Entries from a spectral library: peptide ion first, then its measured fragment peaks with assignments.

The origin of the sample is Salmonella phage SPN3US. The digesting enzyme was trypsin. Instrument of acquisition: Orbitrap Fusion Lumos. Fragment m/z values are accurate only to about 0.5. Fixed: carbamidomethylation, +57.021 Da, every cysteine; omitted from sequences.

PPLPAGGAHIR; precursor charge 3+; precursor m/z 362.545
110.14 189 imm. H
115.15 31
120.20 40
126.13 58
129.03 49
130.21 37
136.13 25
141.06 319
147.13 48
157.18 29
158.07 49
167.12 35 a2
169.08 235
175.15 310 y1
181.24 29
183.14 997
184.17 70
185.15 47
186.14 30
187.07 56
189.21 29
195.13 73 b2
197.17 48
199.18 118
209.24 60
211.21 241
212.12 26
213.15 238 y3 2+
215.19 25
223.20 33
226.14 33
227.22 75
248.58 41
251.10 54
255.13 69
260.18 79
266.20 32
267.25 40
271.18 33
272.19 77
277.17 77
283.23 48
286.18 24
288.14 276 y2
295.28 36
300.20 43
305.68 179 y6 2+
308.23 285 b3
309.21 38
323.22 43
326.21 41
341.21 127 y7 2+
346.19 34
354.09 52
360.01 39
371.28 34
380.98 63
385.19 55
387.22 36 b4-H2O
389.76 999 y8 2+
390.96 26
394.21 34
399.30 34
405.30 41 b4
408.27 55
414.31 27
425.22 211 y3
431.25 35
436.25 53
446.34 65
448.21 28
463.22 25
476.29 37 b5
491.17 66
496.33 96 y4
498.35 148
502.27 47
503.24 32
533.35 34 b6
536.27 27
553.40 117 y5
562.33 52
573.37 33
590.29 60 b7
593.29 35
599.37 32
604.34 37
610.30 862 y6
611.27 134 y6 13C
633.25 77
661.34 38 b8
664.28 37
681.34 844 y7
682.39 146 y7 13C
691.42 25
760.41 29
761.44 58
778.41 853 y8
779.39 206 y8 13C
891.58 35 y9
How sure: 0.99

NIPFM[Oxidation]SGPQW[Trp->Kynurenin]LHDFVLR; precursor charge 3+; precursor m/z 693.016
110.16 264 imm. H
120.14 559 imm. F
129.14 228
136.04 418
155.07 263
157.21 141
169.16 141
171.09 169
175.10 433 y1
183.22 260
185.18 342
187.18 187
197.23 153
199.15 222
200.16 999 a2
201.17 339
211.16 188
213.10 149
215.19 299
217.23 462
226.14 182
227.14 217
228.13 261 b2
229.16 159
231.21 155
235.18 142
241.15 231
242.15 227
243.18 257
244.13 167
245.13 301
269.19 164
288.21 212 y2
298.21 218
327.25 207
355.22 197
356.20 150
371.15 153
372.13 141
381.22 159
387.24 149 y3
389.24 160
392.10 199
393.07 167
393.94 216
399.24 195
410.17 158
429.14 141
440.13 168
450.34 141
451.35 166
468.26 156
473.22 154
476.21 149
516.28 216 y4-H2O
517.33 162
523.24 142
530.27 168
534.35 261 y4
545.23 166 y8 2+
546.22 143
550.29 239
563.38 143
580.24 162
588.26 193
594.18 153
596.27 247
617.51 655 y15 3+
629.29 381
649.32 217 y5
650.43 162
657.49 202
658.32 177
659.25 188
665.31 225
675.22 347
676.29 205
684.36 265
686.63 297 y11 2+
688.37 176
721.23 155
728.38 185
729.99 400 y12 2+
751.37 168
771.60 253
786.35 399 y6
787.37 211 y6 13C
803.58 369 y13 2+
805.32 146
808.35 332
856.42 264
877.40 192
893.77 300
899.36 191 y7
900.48 161
917.49 148
918.45 191
925.63 322 y15 2+
955.44 149
1117.51 157
How sure: 0.90